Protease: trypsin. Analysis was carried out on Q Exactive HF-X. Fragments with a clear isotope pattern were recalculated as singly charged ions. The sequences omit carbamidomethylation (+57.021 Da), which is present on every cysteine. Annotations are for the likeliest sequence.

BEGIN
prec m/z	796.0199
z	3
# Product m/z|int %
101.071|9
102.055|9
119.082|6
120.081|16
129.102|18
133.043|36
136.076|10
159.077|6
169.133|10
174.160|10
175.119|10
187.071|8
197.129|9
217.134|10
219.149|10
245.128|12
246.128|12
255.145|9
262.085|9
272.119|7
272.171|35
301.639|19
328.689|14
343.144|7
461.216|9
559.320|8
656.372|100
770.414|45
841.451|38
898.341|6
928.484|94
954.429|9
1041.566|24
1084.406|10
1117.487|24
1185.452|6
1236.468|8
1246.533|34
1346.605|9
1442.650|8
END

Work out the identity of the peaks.
175.119 is y1+ +R | 272.171 is y2+ +P | 559.320 is y5+ +SSI | 656.372 is y6+ +P | 328.689 is y6++ | 770.414 is y7+ +N | 841.451 is y8+ +A | 928.484 is y9+ +S | 1041.566 is y10+ +I | 898.341 is b7+ | 1084.406 is b9+ +GE | 1185.452 is b10+ +T | 255.145 is y2-NH3+ | 219.149 is a2+ | 159.077 is internal TG | 187.071 is internal GE | 262.085 is internal NM[+15.9949] | 102.055 is immonium E | 120.081 is immonium F | 133.043 is immonium C(cam)

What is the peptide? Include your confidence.
  VFCNM[+15.9949]ETGETCISANPSSIPR: very high, 99%